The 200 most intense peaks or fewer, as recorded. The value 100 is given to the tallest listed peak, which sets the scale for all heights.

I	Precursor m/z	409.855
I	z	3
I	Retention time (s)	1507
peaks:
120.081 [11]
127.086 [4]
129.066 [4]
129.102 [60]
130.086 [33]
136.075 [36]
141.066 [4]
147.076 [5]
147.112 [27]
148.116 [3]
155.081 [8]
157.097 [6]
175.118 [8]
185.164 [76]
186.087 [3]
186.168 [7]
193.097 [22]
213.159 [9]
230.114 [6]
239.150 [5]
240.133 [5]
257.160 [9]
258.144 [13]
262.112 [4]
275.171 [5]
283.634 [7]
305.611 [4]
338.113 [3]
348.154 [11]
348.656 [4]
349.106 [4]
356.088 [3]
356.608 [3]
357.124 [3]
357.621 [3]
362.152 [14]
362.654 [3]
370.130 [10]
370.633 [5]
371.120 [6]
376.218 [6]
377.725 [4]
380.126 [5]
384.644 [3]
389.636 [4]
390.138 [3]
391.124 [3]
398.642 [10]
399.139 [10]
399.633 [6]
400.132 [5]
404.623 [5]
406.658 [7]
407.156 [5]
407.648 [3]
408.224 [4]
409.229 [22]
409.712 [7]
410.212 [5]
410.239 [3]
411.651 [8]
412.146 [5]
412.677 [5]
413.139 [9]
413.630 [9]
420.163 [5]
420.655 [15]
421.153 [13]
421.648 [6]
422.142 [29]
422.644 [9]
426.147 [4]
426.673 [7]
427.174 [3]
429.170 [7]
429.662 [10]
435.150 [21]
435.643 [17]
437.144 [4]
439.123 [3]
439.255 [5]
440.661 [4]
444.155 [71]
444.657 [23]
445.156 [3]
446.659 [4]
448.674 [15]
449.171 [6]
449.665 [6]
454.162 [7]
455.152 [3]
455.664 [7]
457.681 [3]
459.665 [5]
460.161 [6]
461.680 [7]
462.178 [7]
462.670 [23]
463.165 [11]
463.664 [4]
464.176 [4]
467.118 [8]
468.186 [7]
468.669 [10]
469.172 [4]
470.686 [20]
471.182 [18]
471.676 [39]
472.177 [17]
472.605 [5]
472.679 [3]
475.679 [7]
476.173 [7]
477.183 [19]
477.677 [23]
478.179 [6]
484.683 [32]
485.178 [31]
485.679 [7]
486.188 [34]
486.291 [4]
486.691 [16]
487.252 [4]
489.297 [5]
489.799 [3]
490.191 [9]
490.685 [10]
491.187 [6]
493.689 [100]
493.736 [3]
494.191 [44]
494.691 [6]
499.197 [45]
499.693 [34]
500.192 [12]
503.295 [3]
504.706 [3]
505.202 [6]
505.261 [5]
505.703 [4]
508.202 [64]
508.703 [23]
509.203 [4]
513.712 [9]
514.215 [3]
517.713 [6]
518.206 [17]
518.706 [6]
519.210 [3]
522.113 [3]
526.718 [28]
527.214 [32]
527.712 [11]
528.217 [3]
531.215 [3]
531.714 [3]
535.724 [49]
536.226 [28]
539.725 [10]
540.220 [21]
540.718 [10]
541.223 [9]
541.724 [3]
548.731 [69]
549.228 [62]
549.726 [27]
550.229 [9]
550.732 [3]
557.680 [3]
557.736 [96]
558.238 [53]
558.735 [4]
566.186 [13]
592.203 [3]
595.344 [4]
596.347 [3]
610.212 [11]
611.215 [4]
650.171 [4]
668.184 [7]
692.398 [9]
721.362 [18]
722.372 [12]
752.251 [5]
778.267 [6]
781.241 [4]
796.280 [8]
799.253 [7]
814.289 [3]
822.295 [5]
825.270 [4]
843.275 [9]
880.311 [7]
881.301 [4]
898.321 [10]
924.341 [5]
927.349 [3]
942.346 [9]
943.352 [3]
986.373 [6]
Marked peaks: 129.10 y1-H2O, 130.09 y1-NH3, 147.11 y1, 148.12 y1+i, 185.16 a2, 186.17 a2+i, 213.16 b2, 257.16 y2-H2O, 258.14 y2-NH3, 275.17 y2, 376.22 y3, 420.16 y7-H2O²⁺, 420.66 y7-NH3²⁺, 421.15 y7-NH3²⁺+i, 429.17 y7²⁺, 470.69 y8-H2O²⁺, 471.18 y8-NH3²⁺, 487.25 y4-H2O, 499.20 y9-H2O²⁺, 499.69 y9-NH3²⁺, 500.19 y9-NH3²⁺+i, 505.26 y4, 508.20 y9²⁺, 508.70 y9²⁺+i, 509.20 y9²⁺+2i, 548.73 y10-H2O²⁺, 549.23 y10-H2O²⁺+i, 549.73 y10-H2O²⁺+2i, 550.23 y10-H2O²⁺+3i, 557.74 y10²⁺, 558.24 y10²⁺+i, 558.74 y10²⁺+2i
Putative peptide: IVGTNAEETQK + a calcium ion in place of two protons (+37.947 Da) (site open)
Est. probability: 0.90

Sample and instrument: The sample is from Marchantia polymorpha. Protease: trypsin. Data were collected with HCD fragmentation on Orbitrap Exploris 480.